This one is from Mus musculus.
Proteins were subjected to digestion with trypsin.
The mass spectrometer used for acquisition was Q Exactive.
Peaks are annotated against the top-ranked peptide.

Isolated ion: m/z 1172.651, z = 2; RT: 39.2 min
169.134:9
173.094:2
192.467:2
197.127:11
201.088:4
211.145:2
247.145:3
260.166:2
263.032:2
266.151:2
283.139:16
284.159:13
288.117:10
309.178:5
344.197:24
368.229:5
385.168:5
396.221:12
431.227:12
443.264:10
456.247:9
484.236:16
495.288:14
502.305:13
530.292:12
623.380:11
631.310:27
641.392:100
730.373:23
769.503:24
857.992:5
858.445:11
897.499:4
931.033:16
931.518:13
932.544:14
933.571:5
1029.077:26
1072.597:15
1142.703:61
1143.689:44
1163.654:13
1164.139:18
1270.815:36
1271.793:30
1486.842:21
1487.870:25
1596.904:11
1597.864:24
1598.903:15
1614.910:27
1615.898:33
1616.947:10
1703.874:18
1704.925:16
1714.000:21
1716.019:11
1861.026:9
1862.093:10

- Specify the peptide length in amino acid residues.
  Residue count: 21.

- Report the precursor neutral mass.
  Multiplying (m/z − 1.00728) by 2 gives a neutral mass of 2343.287 Da.

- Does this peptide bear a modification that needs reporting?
  No, nothing to report.

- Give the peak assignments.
  internal PV-CO at 169.13; a2 at 173.09; internal PV at 197.13; b2 at 201.09; internal PI at 211.15; internal PGQ at 283.14; internal SPV at 284.16; b3 at 288.12; internal PVF at 344.20; b4 at 385.17; internal PGQI at 396.22; internal SPVF at 431.23; internal PVFV at 443.26; b5 at 484.24; internal PGQIV at 495.29; b6 at 631.31; y6 at 641.39; b7 at 730.37; y7 at 769.50; b8 at 858.45; y16 2+ at 931.03; y8 at 932.54; y18 2+ at 1029.08; y19 2+ at 1072.60; y10 at 1142.70; precursor-H2O 2+ at 1163.65; precursor-NH3 2+ at 1164.14; y13 at 1486.84; y14-H2O at 1596.90; y14-NH3 at 1597.86; y14 at 1614.91; b15 at 1703.87; y15 at 1714.00; y16 at 1861.03

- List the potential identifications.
  1. AESPVFVQTDKPIYKPGQIVK (0.99)

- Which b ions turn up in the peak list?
  b2, b3, b4, b5, b6, b7, b8 and b15.

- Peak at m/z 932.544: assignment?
  m/z 932.544 is assigned as y8, that is, the last 8 residues (YKPGQIVK), charge 1+.

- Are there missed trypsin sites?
  Missed sites: 0.

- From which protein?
  Pregnancy zone protein (Pzp, Q61838), residues 123 to 143; the same sequence is also encoded elsewhere (other genes: 1).